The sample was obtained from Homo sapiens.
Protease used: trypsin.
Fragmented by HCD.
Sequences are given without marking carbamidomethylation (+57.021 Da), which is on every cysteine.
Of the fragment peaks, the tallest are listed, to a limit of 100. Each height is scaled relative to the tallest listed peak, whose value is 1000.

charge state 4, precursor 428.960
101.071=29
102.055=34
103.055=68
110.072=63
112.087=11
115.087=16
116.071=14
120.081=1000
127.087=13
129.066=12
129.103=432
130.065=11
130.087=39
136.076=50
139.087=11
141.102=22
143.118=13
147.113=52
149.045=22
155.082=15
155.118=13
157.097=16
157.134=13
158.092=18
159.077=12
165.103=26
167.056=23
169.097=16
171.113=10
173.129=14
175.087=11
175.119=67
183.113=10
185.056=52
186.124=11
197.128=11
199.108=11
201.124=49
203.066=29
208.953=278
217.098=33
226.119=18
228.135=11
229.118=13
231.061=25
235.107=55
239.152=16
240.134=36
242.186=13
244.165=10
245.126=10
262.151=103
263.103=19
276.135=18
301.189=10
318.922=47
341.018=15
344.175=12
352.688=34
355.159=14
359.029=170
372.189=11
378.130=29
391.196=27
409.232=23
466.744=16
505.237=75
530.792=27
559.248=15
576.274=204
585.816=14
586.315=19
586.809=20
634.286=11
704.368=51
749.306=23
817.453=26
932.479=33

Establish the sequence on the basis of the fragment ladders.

The precursor sits at m/z 428.960 with charge 4+, so the neutral mass is 1711.811 Da.

We read the y series from the C-terminus, starting from water plus a proton (19.018):
y1 175.119: +156.101 = R
y2 262.151: +87.032 = S
y3 391.196: +129.045 = E
y4 505.237: +114.041 = N
y5 576.274: +71.037 = A
y6 704.368: +128.094 = K
y7 817.453: +113.085 = L/I
y8 932.479: +115.026 = D
The whole peptide (MH+) lies 780.34 above the last y ion, matching a gap, left open

Here is the b series, read from the N-terminus and starting from a proton (1.007):
b2 263.103: +262.096 = a gap, perhaps D + F, or M + M
b3 378.130: +115.027 = D

Given the precursor mass, the b ion at 378.130 and the y ion at 932.479 break bonds that are 403.22 apart: a gap, left open

That gives [262.096 Da]D[403.22 Da]DLKANESR; these steps do not settle the rest. Leu and Ile weigh the same, so both are written L.

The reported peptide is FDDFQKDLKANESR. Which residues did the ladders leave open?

Gap 262.096 -> FD (262.095)
Gap 403.22 -> FQK (403.222)
Peptide mass: 1711.817 Da (calculated).

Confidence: secure
Interpreted peaks: 101.071 imm(Q), 102.055 imm(E), 112.087 imm(R-NH3), 120.081 imm(F), 158.092 y1-NH3, 175.119 y1, 201.124 internal DL-CO, 203.066 internal DD-CO, 229.118 internal DL, 231.061 internal DD, 235.107 a2, 242.186 internal LK, 245.126 y2-NH3, 262.151 y2, 263.103 b2, 276.135 internal FQ, 344.175 y6-NH3++, 352.688 y6++, 372.189 internal QKD, 378.130 b3, 391.196 y3, 409.232 y7++, 466.744 y8++, 505.237 y4, 530.792 y9++, 559.248 y5-NH3, 576.274 y5, 585.816 y10-H2O++, 586.315 y10-H2O++ isotope, 704.368 y6, 817.453 y7, 932.479 y8